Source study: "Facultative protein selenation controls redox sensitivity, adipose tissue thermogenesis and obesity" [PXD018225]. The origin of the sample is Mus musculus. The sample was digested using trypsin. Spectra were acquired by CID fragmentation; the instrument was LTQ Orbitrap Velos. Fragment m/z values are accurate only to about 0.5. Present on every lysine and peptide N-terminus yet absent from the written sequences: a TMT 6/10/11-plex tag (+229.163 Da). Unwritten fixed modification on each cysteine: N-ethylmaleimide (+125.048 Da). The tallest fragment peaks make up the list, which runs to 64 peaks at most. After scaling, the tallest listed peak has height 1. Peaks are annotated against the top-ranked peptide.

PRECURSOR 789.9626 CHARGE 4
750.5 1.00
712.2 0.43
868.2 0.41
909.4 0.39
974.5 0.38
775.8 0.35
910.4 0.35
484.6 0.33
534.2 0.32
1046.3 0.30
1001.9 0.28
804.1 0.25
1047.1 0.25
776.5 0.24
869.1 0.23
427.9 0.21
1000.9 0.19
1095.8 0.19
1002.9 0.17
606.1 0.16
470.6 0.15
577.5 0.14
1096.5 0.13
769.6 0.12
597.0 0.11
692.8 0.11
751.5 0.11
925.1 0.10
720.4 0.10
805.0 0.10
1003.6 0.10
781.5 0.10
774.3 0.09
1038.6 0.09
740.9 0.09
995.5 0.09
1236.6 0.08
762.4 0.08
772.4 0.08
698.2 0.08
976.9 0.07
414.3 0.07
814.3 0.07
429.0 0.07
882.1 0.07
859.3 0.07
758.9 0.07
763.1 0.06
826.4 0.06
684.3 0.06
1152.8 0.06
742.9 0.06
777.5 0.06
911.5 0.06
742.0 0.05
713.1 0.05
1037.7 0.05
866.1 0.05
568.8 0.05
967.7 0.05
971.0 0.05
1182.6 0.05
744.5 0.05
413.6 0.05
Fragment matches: b17(3+) = 750.5, b10(2+) or b16(3+) = 712.2, y18(2+) = 868.2, y11 = 909.4, y20(2+) = 974.5, b5(2+) = 484.6, b6(2+) = 534.2, y22(2+) = 1046.3, y16(2+) = 804.1, b4(2+) = 427.9, y23(2+) = 1095.8, b8(2+) = 606.1, b7(2+) = 577.5, b15(2+) = 1038.6, y8 = 684.3, b5 = 967.7
Proposed sequence: KGPLIVSGPDGAPAKGDGPAGLGAPGGR
Match confidence: 98%
Mods: only the fixed ones | Calculated mass: 3155.8024 Da | Share of listed intensity explained: 48% | Backbone bonds with an ion: 10 of 27 | Source protein: Sodium- and chloride-dependent creatine transporter 1 (Slc6a8, Q8VBW1) | Position in protein: 19-46 | Neutral mass: 3155.821 Da | Residues the ladder does not order: K1-L4, P9-D10, G11-A12, P13-K15, G16-D17, G18-A20, G21-R28